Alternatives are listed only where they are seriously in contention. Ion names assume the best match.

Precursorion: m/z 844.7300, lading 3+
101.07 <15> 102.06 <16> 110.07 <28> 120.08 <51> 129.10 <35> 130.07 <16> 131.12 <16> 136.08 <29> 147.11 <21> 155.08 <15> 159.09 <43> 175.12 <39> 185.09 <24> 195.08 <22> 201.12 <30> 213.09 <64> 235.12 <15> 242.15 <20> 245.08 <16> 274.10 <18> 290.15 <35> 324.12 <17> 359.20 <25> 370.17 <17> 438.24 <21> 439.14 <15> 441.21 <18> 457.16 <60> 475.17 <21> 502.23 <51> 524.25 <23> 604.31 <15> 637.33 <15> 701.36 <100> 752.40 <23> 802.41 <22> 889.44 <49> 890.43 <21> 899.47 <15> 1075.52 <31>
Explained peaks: 175.12 = y1; 359.20 = y3; 604.31 = y6; 701.36 = y7; 802.41 = y8; 889.44 = y9; 1075.52 = y10; 475.17 = b4; 213.09 = b2-H2O; 457.16 = b4-H2O; 102.06 = a1; 155.08 = PG internal; 185.09 = PS internal; 201.12 = LS internal; 245.08 = ED internal; 370.17 = PGSQ internal; 441.21 = PGSQA internal; 101.07 = imm. Q; 159.09 = imm. W
Candidate: [Acetyl]-STEDLPGSQATLSQWSTPGSTPSR (confidence 0.90)
Elemental formula: C106H166N30O42
Calculated monoisotopic mass: 2531.1776 Da
Bonds covered: 8 of 23
Source protein: Protein MENT (MENT, Q9BUN1)
Measured neutral mass: 2531.168 Da
Residues the ladder does not order: S1-D4, L5-Q14, G19-T21, P22-S23

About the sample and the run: Organism: Homo sapiens. The proteins underwent trypsin digestion. How were the ions fragmented? By HCD.